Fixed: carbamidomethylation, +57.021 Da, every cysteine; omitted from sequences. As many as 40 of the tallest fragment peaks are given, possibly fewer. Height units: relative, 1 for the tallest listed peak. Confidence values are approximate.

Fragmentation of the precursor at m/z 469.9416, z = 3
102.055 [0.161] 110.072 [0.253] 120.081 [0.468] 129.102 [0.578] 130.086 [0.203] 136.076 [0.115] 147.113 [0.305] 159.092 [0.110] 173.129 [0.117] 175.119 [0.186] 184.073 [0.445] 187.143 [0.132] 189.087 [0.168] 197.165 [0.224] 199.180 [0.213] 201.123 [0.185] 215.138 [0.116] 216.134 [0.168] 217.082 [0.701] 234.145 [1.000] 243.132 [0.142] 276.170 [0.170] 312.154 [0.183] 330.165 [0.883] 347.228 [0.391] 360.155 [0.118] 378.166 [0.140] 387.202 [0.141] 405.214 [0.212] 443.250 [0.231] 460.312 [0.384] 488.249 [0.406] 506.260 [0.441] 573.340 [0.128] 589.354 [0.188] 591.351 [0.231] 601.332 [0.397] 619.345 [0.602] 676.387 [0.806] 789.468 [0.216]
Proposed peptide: KFETILSELISK
Conf.: 99%
Alternative assignments: none
Modified residues: none
Molecular formula: C65H110N14O20
Monoisotopic mass: 1406.8021 Da
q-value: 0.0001
From protein: Mitochondrial mRNA processing protein PET127 (NCU01304, Q7RVW2)
Measured neutral mass: 1406.803 Da
Residues whose order the peaks leave open: K1-F2
Peak assignments: [(102.055, "E immonium"), (120.081, "F immonium"), (129.102, "y1-H2O"), (130.086, "y1-NH3"), (147.113, "y1"), (173.129, "internal LS-CO"), (187.143, "internal TI-CO"), (189.087, "internal SE-CO"), (201.123, "internal LS"), (215.138, "internal TI"), (216.134, "y2-H2O"), (217.082, "internal SE"), (234.145, "y2"), (243.132, "internal EL"), (276.170, "b2"), (312.154, "internal LSE-H2O"), (330.165, "internal LSE"), (347.228, "y3"), (360.155, "internal FET-H2O"), (378.166, "internal FET"), (387.202, "b3-H2O"), (405.214, "b3"), (443.250, "internal ILSE"), (460.312, "y4"), (488.249, "b4-H2O"), (506.260, "b4"), (589.354, "y5"), (591.351, "a5"), (601.332, "b5-H2O"), (619.345, "b5"), (676.387, "y6"), (789.468, "y7")]

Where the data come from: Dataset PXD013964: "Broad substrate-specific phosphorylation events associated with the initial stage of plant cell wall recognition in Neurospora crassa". The biological source of the sample is Neurospora crassa. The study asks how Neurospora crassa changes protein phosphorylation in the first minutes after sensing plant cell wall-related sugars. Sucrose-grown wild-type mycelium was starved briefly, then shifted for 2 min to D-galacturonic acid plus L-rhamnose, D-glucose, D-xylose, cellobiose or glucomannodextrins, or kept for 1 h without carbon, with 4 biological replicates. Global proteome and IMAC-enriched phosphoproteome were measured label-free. Conditions of this sample: strain: FGSC 2489; genotype: wild type; medium: Vogel's salts, pre-grown on 2% sucrose; treatment: glucomannodextrins; dose: 2 mM; time: 2 minute. Enzyme used for proteolysis: trypsin. The mass spectrometer used for acquisition was Q Exactive.